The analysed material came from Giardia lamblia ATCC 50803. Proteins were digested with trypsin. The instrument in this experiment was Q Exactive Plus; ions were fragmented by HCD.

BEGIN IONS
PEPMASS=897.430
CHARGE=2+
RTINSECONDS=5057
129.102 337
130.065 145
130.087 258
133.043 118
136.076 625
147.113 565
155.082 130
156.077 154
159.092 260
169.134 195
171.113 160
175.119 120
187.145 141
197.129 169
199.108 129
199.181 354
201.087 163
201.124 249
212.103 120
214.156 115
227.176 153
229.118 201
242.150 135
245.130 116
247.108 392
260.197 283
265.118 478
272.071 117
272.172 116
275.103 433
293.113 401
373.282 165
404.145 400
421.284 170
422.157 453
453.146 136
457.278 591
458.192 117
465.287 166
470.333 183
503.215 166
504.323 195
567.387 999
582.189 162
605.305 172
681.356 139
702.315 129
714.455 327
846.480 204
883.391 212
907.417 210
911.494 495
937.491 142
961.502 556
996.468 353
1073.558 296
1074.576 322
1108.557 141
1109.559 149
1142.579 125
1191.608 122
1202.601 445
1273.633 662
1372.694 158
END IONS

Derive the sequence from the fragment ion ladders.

The neutral mass of the precursor (m/z 897.430, 2+) is 1792.845 Da.

y series, read from the C-terminus, beginning at water plus a proton (19.018):
y1 147.113: +128.095 = K
y2 260.197: +113.084 = L/I
y3 373.282: +113.085 = L/I
y4 470.333: +97.051 = P
y5 567.387: +97.054 = P
y6 714.455: +147.068 = F
y? 1073.558: +359.103 = a gap that this step does not resolve
y? 1202.601: +129.043 = E
y? 1273.633: +71.032 = A
y? 1372.694: +99.061 = V
Remainder from the last y ion to MH+: 421.16 = a gap that this step does not resolve

Here is the b series, read from the N-terminus and starting from a proton (1.007):
b2 293.113: +292.106 = a gap that could be E + Y
b3 422.157: +129.044 = E

Sequence with mass gaps: [292.106]EVAE[359.103]FPPLLK. Any L could be I.

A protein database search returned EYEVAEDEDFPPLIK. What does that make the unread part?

292.106: EY, 292.106 by calculation
359.103: DED, 359.096 by calculation
Whole peptide: calculated 1792.841 Da, measured 1792.845.

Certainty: 0.99
Assignments:
mz,ion
147.113,y1
260.197,y2
373.282,y3
470.333,y4
567.387,y5
714.455,y6
1073.558,y9
1202.601,y10
1273.633,y11
1372.694,y12
293.113,b2
422.157,b3
129.102,y1-H2O
130.087,y1-NH3
275.103,b2-H2O
404.145,b3-H2O
503.215,b4-H2O
265.118,a2
171.113,int(VA)
199.181,int(LI-CO)
201.087,int(AE)
201.124,int(EV-CO)
227.176,int(LI)
229.118,int(EV)
245.130,int(FP)
421.284,int(PPLI)
136.076,imm(Y)